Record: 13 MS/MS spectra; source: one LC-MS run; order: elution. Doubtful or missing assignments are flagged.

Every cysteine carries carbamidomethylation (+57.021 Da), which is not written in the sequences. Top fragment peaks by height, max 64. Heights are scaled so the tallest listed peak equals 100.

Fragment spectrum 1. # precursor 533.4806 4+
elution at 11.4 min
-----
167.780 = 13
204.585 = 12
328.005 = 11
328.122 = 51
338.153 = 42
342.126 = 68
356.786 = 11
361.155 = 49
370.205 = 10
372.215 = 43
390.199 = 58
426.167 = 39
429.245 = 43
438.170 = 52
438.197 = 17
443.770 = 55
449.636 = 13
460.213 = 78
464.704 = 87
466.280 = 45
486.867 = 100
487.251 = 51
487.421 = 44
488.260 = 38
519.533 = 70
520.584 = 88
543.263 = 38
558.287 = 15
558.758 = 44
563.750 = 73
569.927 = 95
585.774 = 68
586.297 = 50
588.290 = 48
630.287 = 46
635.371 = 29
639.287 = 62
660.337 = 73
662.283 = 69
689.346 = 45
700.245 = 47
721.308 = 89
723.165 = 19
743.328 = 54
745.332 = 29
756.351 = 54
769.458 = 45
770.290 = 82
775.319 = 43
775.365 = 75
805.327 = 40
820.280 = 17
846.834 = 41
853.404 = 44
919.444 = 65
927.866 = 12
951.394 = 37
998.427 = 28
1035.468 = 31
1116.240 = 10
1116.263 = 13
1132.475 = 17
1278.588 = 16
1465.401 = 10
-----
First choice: QEDTENHPKTPES(+79.97)APENK
Match confidence: fair
Competing matches: QEDTENHPKT(+79.97)PESAPENK [speculative]
Localization is not certain.
Peak labels for the leading candidate:
y3 +ENK	390.199
y4 +P	487.251
y5 +A	558.287
b8	951.394
b11^2 +KTP	639.287
y7-H3PO4	756.351
y8-H3PO4	853.404
b6-NH3	700.245
b11-H2O^2	630.287

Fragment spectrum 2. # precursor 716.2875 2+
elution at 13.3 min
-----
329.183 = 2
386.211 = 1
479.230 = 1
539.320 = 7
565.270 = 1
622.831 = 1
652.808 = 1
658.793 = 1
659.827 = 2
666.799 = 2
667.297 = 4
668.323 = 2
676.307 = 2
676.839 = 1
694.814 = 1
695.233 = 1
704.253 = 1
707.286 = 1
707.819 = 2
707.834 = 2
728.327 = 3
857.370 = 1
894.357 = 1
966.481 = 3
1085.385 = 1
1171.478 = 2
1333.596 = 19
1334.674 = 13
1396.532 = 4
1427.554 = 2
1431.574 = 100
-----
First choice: HRGS(+79.97)ADYSMEAK
Match confidence: good
Competing matches: none in contention
Peak labels:
y5	565.270
y6 +Y	728.327
b6	704.253
b9 +YSM	1085.385
y3-H2O	329.183
precursor-H3PO4^2	667.297
precursor-H2O^2	707.286
precursor	1431.574

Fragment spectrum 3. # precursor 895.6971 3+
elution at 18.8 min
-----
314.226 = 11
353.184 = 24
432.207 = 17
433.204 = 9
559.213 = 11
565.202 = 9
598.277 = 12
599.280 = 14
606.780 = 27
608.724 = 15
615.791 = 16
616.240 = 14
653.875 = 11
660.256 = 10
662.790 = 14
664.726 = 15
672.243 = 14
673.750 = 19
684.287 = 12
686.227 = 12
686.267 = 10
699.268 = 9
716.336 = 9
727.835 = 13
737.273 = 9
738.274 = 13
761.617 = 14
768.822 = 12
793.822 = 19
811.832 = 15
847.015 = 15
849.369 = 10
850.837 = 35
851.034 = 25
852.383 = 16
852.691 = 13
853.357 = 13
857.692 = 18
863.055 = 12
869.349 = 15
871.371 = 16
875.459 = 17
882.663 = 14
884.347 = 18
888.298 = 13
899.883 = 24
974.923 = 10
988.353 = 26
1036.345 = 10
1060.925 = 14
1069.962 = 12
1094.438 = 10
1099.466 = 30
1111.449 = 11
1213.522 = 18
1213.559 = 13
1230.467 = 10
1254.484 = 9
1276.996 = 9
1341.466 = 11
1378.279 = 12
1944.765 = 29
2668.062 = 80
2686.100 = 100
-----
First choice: QLQEDQENNLQDNQTSNSS(+79.97)PCR
Match confidence: fair
Competing matches: QLQEDQENNLQDNQTSNS(+79.97)SPCR [speculative]
Localization is not certain.
Peak labels for the leading candidate:
y3 +PCR	432.207
y5 +SS(+79.97)	686.227
y8 +TSN	988.353
y10 +NQ	1230.467
y12^2 +QD	737.273
y13^2 +L	793.822
y14^2 +N	850.837
b7	871.371
b9 +NN	1099.466
y11-NH3^2	664.726
b3-NH3	353.184
b7-H2O	853.357
precursor-H3PO4^3	863.055

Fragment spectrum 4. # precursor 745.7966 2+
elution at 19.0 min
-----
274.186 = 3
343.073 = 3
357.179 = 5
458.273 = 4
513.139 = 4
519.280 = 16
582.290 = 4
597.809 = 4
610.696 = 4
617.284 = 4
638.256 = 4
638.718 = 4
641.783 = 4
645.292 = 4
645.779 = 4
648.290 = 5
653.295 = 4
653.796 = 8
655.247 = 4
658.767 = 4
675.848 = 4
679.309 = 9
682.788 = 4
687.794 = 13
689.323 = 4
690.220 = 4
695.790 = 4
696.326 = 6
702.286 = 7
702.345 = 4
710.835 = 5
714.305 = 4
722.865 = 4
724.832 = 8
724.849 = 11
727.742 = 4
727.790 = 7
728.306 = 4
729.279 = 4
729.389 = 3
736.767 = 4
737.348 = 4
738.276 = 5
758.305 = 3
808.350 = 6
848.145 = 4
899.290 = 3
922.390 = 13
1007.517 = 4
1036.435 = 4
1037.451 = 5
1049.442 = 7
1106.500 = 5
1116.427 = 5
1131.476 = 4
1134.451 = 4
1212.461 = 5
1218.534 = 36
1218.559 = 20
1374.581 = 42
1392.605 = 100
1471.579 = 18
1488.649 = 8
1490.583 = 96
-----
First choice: SSLS(+79.97)NNECGSLDK
Match confidence: good
Competing matches: none in contention
Peak labels:
y5	519.280
y6 +C	679.309
y7 +E	808.350
y8 +N	922.390
y9 +N	1036.435
y11^2 +LS(+79.97)	658.767
y12^2 +S	702.286
y11-H3PO4	1218.534
y12-H3PO4^2	653.295
b4-H3PO4	357.179
b7-H3PO4	714.305
b11-H3PO4	1131.476
precursor	1490.583

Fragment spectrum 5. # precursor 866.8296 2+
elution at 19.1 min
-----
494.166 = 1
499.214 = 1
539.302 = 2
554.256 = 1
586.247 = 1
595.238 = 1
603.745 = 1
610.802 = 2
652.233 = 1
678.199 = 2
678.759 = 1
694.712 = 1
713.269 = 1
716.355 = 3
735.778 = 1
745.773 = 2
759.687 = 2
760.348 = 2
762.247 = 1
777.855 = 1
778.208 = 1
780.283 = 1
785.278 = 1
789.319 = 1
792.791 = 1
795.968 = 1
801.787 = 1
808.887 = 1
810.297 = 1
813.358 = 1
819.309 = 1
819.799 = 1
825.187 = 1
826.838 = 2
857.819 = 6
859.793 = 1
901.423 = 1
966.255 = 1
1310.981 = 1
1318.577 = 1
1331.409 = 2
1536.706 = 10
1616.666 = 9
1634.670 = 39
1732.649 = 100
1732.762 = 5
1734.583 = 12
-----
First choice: GSGDIS(+79.97)SDS(+79.97)IDHSPAK
Match confidence: tentative
Competing matches: GSGDISS(+79.97)DS(+79.97)IDHSPAK [speculative]; GSGDIS(+79.97)SDSIDHS(+79.97)PAK [speculative]; GSGDISS(+79.97)DSIDHS(+79.97)PAK [speculative]
Localization is not certain.
Peak labels for the leading candidate:
y5	539.302
y11^2	652.233
b9	966.255
b12 +IDH	1331.409
y12-H3PO4	1318.577
y15-H3PO4^2	789.319
b6-H3PO4	499.214
b7-H3PO4	586.247
precursor-H2O^2	857.819
precursor	1732.649

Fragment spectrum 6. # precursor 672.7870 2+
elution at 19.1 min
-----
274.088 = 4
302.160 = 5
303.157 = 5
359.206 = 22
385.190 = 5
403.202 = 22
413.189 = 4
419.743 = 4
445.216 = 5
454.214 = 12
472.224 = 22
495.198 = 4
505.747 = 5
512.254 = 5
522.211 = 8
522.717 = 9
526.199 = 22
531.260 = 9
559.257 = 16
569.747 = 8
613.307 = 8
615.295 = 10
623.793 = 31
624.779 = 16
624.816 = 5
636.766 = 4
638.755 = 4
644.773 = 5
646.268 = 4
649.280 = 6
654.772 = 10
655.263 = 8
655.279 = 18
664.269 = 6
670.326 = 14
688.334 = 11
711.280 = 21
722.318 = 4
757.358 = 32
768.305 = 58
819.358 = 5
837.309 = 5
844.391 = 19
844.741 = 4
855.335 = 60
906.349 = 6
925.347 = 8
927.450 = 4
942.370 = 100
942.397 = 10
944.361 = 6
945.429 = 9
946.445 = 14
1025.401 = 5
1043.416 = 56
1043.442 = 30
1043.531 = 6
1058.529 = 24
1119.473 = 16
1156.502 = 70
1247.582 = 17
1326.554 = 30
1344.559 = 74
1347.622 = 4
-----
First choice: GMLTSSGGQS(+79.97)PSR
Match confidence: good
Competing matches: none in contention
Peak labels:
y3 +PSR	359.206
y4 +S(+79.97)	526.199
y6 +GQ	711.280
y7 +G	768.305
y8 +S	855.335
y9 +S	942.370
y10 +T	1043.416
y10^2	522.211
y11 +L	1156.502
b4	403.202
b9	819.358
y6-H3PO4	613.307
y7-H3PO4	670.326
y8-H3PO4	757.358
y9-H3PO4	844.391
y9-NH3	925.347
y10-H3PO4	945.429
y10-H2O	1025.401
y11-H3PO4	1058.529
y11-H2O^2	569.747
b4-H2O	385.190
b5-H2O	472.224
b6-H2O	559.257
precursor-H3PO4^2	623.793
precursor-NH3^2	664.269
precursor	1344.559
y10^2 iso1	522.717

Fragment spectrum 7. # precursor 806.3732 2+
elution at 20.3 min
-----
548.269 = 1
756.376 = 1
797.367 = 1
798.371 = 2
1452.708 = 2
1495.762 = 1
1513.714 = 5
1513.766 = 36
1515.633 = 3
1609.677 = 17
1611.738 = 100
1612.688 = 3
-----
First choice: SRS(+79.97)PESQVIGENTK
Match confidence: speculative
Competing matches: S(+79.97)RSPESQVIGENTK [speculative]; SRSPES(+79.97)QVIGENTK [speculative]
Localization is not certain.
Peak labels for the leading candidate:
y5	548.269
precursor-H2O^2	797.367
precursor	1611.738

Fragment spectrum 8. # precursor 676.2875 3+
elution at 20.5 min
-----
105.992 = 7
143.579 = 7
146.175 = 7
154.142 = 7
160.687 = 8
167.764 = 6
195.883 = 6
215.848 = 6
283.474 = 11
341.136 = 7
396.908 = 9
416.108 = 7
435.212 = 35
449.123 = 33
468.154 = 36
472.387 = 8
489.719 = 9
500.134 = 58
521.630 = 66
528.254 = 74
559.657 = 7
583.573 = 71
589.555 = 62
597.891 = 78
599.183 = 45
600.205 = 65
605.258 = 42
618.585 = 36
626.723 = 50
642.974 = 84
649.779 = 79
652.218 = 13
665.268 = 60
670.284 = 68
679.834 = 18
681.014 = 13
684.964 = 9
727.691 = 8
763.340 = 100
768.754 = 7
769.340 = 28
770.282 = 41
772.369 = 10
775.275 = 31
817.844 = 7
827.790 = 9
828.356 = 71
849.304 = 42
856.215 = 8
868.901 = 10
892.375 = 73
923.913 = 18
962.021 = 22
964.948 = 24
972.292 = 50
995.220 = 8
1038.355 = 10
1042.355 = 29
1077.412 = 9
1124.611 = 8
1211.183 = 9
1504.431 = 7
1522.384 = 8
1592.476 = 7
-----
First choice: NEEENIY(+79.97)SVPHDSTQGK
Match confidence: good
Competing matches: none in contention
Peak labels:
y7	772.369
y8^2 +P	435.212
y10^2 +SV	528.254
y11^2 +Y(+79.97)	649.779
y13^2 +NI	763.340
y15^2 +EE	892.375
b5-NH3	599.183
b8-NH3	1042.355
precursor-H2O^3	670.284
int. ENIY(+79.97)	600.205

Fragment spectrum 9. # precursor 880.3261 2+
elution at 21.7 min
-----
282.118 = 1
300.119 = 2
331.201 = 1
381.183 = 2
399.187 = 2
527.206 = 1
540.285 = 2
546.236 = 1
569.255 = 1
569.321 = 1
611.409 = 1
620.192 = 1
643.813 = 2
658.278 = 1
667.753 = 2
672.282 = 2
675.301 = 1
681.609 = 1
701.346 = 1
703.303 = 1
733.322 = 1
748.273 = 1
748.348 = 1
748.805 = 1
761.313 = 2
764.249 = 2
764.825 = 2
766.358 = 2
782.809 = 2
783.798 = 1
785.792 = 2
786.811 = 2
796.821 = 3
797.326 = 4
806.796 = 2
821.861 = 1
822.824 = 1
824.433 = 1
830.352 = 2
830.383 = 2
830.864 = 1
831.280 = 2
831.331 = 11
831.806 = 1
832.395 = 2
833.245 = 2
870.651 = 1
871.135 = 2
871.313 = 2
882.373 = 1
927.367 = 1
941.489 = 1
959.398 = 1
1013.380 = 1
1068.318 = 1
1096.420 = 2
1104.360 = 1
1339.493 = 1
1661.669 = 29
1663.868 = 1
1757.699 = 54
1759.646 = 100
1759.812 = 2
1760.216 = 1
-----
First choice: S(+79.97)PRDPDANWDS(+79.97)PSR
Match confidence: tentative
Competing matches: S(+79.97)PRDPDANWDSPS(+79.97)R [speculative]
Localization is not certain.
Peak labels for the leading candidate:
y11	1339.493
y13^2 +PR	796.821
b6	748.273
precursor-H3PO4^2	831.331
precursor-H2O^2	871.313
precursor	1759.646
y13^2 iso1	797.326

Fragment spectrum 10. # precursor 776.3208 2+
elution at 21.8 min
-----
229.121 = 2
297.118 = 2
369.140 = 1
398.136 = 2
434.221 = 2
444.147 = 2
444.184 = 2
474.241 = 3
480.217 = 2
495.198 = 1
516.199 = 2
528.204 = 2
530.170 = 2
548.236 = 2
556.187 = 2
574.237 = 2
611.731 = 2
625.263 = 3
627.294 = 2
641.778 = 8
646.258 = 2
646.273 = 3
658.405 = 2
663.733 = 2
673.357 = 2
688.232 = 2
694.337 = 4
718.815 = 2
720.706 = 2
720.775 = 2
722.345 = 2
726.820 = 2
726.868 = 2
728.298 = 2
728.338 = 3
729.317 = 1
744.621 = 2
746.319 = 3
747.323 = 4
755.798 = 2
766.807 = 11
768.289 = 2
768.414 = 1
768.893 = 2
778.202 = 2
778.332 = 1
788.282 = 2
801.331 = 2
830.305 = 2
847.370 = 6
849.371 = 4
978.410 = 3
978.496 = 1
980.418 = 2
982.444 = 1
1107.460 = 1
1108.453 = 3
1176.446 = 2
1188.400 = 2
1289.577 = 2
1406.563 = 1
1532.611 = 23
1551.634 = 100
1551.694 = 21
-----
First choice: DREDY(+79.97)VPYTGEK
Match confidence: fair
Competing matches: QADEEMTGY(+79.97)VATR picked at isotope +1 [speculative]
More than one peptide fits the precursor and some of the fragments.
Peak labels for the leading candidate:
y4	434.221
y6 +PY	694.337
y11^2	718.815
b4	516.199
precursor	1551.634

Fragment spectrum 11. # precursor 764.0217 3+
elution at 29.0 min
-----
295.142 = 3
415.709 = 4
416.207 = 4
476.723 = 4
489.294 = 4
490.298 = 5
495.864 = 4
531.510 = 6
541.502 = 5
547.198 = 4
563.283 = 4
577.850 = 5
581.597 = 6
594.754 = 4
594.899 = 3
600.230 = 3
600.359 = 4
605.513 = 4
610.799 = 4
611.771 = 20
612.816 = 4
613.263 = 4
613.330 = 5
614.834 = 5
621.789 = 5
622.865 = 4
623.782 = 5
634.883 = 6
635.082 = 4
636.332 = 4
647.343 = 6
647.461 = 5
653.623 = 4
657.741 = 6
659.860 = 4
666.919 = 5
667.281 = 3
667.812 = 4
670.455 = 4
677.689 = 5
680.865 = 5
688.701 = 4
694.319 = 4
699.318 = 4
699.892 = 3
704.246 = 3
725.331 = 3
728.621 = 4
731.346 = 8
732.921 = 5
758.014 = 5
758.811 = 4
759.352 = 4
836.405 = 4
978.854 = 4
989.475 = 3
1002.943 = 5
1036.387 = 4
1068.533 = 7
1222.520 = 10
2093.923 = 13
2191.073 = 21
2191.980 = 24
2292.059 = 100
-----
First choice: VPLSNENSQVPQS(+79.97)PEDWRK
Match confidence: good
Competing matches: none in contention
Peak labels:
y3 +WRK	489.294
y6^2 +PED	415.709
y9 +PQS(+79.97)	1222.520
y9^2	611.771
y11^2 +QV	725.331
y17	2093.923
b10	1068.533
precursor-H2O^3	758.014

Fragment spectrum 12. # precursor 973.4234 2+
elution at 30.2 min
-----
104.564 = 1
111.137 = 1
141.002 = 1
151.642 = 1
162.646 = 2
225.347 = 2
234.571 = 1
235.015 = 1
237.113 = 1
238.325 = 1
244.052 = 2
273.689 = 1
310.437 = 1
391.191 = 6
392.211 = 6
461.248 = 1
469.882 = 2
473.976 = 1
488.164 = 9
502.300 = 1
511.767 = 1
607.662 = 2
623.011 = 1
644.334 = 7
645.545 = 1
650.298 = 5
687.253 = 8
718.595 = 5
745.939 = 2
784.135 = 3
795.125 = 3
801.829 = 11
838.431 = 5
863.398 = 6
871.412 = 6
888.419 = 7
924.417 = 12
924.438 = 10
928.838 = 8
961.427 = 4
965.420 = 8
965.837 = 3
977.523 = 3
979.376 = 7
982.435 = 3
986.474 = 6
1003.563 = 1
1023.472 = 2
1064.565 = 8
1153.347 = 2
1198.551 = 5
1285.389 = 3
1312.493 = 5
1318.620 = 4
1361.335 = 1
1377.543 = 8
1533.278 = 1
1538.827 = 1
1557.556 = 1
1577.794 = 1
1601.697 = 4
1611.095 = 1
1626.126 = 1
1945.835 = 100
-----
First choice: SNSGLATYS(+79.97)PPM(+15.99)GPVSER
Match confidence: fair
Competing matches: SNSGLAT(+79.97)YSPPM(+15.99)GPVSER [speculative]
Localization is not certain.
Peak labels for the leading candidate:
y3 +SER	391.191
y6 +GPV	644.334
y8 +PM(+15.99)	888.419
y8-NH3	871.412
y12-H3PO4	1318.620
b9-H3PO4	863.398
precursor-H3PO4^2	924.438
precursor	1945.835

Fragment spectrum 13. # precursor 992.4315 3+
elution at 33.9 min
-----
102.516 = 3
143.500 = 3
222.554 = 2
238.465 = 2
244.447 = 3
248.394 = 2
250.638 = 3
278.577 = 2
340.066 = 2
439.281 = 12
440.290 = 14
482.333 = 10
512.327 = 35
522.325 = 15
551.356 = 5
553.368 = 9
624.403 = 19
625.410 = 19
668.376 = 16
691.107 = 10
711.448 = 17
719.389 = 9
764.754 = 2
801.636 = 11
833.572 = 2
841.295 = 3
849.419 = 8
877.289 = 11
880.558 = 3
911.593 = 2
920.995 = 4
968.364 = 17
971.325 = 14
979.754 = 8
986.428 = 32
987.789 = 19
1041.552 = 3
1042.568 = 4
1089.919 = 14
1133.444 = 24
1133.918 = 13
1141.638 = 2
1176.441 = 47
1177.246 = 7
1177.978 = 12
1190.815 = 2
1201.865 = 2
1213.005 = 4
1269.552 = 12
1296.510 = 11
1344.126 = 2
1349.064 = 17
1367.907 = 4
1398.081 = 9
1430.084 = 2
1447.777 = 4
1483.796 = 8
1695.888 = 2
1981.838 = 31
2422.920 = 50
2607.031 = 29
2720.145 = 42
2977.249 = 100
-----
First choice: LAALALASSENSSSTPEECEEMS(+79.97)EKPK
Match confidence: tentative
Competing matches: LAALALASSENSSST(+79.97)PEECEEMSEKPK [speculative]; LAALALASSENSSS(+79.97)TPEECEEMSEKPK [speculative]
Localization is not certain.
Peak labels for the leading candidate:
y20^2	1176.441
y21 +A	2422.920
y23 +AL	2607.031
y24 +L	2720.145
b5	440.290
b6 +L	553.368
b7 +A	624.403
b11	1041.552
precursor-H2O^3	986.428

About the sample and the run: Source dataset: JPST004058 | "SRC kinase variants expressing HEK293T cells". The biological source of the sample is Homo sapiens. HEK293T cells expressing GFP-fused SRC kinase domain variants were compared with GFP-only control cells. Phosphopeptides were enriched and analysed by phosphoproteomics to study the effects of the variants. Sample conditions: strain: HEK293T; material: cell lysate; extract: TiO2 phosphopeptide enrichment. Proteolysis was carried out with trypsin.